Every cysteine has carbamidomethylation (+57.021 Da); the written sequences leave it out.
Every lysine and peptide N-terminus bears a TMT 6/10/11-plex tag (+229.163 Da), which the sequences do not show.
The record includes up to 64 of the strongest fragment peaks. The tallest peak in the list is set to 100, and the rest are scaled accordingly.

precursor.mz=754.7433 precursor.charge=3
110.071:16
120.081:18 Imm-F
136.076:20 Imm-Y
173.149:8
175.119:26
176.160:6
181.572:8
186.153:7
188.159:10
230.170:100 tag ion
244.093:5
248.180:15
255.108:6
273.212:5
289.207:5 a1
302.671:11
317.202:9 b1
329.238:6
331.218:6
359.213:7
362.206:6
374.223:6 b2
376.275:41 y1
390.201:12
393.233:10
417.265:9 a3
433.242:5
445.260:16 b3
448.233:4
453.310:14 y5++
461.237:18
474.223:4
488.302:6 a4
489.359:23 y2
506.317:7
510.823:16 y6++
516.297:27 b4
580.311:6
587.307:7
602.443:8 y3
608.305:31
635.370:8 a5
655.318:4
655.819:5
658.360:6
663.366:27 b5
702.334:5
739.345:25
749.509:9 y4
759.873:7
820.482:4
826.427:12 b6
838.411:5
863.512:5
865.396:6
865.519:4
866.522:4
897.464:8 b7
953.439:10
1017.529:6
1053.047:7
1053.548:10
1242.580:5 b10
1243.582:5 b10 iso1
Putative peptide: SGAAFYATEDDRFILK
Certainty: 99%
Could also be: none
Modified residues: only the fixed ones
Formula: C98[13C]8H162N22[15N]2O30
Theoretical neutral mass: 2261.2098 Da
Precursor mass error: -0.8 ppm
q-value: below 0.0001
Protein: 1-phosphatidylinositol 3-phosphate 5-kinase (Pikfyve, Q9Z1T6)
Position in protein: 1861-1876

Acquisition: Source organism: Mus musculus. Conditions of this sample: strain: C57BL/6J background; material: hippocampus; time: postnatal day 20; extract: total proteome (phospho-enrichment flow-through), high-pH reversed-phase fraction; tmt mix: 5 control and 5 Ndr1/2 double knockout hippocampi; fraction: high-pH fraction 4. Proteins were digested with trypsin. Spectra were recorded on Orbitrap Eclipse using HCD fragmentation.